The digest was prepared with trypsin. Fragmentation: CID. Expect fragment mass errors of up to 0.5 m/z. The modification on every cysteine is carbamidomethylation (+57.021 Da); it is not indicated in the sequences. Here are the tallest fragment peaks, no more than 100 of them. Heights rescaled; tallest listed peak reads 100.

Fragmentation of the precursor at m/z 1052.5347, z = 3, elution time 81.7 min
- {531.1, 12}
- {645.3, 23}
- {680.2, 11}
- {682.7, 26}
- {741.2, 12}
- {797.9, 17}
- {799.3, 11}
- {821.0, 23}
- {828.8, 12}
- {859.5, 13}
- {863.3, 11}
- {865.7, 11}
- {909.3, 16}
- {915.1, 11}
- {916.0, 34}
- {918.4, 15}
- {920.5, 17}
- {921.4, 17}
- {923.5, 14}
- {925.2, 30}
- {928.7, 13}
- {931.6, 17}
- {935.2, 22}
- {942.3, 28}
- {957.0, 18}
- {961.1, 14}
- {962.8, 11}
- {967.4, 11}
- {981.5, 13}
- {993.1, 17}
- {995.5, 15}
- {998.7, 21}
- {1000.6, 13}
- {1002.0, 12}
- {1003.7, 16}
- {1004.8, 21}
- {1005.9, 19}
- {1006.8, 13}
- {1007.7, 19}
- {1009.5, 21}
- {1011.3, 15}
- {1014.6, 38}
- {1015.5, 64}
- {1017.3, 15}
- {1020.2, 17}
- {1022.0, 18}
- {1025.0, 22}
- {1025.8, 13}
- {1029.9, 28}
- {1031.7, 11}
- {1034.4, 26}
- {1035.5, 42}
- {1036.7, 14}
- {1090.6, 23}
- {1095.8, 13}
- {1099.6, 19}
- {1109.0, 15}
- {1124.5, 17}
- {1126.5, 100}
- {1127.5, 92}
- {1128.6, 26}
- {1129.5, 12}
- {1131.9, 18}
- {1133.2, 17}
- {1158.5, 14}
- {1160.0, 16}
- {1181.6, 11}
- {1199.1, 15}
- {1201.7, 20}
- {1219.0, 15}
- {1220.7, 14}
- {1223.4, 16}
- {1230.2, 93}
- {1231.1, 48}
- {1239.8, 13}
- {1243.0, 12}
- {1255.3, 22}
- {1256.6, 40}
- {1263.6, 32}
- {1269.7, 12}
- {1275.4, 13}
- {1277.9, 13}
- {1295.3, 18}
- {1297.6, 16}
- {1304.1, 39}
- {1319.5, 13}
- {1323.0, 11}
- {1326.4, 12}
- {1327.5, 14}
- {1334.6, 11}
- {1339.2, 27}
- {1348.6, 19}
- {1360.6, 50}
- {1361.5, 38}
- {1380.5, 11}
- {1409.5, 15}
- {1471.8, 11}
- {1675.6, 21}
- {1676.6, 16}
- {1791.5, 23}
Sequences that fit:
- TNFDAFPDKVAIQLN(deam)DTHPSLAIPELMR at M+1 [80%]
- TNFDAFPDKVAIQ(deam)LNDTHPSLAIPELMR at M+1 [5%]
Labelled peaks under the best match: 645.3 y(5) | 1126.5 y(10) | 1263.6 y(11) | 797.9 y(14)²⁺ | 918.4 y(16)²⁺ | 1181.6 y(21)²⁺ | 1230.2 y(22)²⁺ | 1339.2 y(24)²⁺ | 1319.5 b(12) | 1675.6 b(15) | 1014.6 b(18)²⁺ | 1199.1 b(22)²⁺ | 531.1 b(5)-H2O or y(4)-NH3 | 1304.1 b(24)²⁺ or y(23)²⁺ | 1676.6 b(15) M+1